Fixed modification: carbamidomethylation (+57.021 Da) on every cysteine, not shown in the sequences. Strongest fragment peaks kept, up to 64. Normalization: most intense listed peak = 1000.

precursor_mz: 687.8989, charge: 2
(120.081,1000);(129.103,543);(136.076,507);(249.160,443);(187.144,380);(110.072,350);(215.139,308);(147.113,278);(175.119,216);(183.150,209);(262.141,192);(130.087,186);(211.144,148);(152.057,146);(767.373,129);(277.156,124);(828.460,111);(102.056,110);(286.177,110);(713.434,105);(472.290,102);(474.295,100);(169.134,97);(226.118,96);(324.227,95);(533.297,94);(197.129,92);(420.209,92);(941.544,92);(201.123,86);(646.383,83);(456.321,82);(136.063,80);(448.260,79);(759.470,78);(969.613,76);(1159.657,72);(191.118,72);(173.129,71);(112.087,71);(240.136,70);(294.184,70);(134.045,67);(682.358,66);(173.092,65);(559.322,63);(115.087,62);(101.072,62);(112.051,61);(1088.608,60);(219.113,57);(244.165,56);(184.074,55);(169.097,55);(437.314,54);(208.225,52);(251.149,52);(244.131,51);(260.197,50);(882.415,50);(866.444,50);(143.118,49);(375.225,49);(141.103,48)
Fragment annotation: 147.11: y(1), 262.14: y(2), 420.21: y(4), 533.30: y(5), 646.38: y(6), 759.47: y(7), 969.61: y(9), 277.16: b(2), 129.10: y(1)-H2O, 130.09: y(1)-NH3, 244.13: y(2)-H2O, 249.16: a(2), 437.31: internal PILL, 102.06: imm E, 136.08: imm Y
Candidate: LYEPILLLGTDK [confident, 99%]
PTMs: none
Monoisotopic mass: 1373.7806 Da
Matched intensity: 34%
Neutral mass: 1373.783 Da
Stretches of unproven order: L1-Y2, P4-I5, G9-T10

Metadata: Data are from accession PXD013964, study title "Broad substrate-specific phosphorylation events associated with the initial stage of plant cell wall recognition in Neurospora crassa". Sample organism: Neurospora crassa. Conditions of this sample: strain: FGSC 2489; genotype: wild type; medium: Vogel's salts, pre-grown on 2% sucrose; treatment: cellobiose; dose: 0.5%; time: 2 minute; extract: IMAC phosphopeptide enrichment. Peptides were generated by digestion with trypsin. The measurements were made on Q Exactive.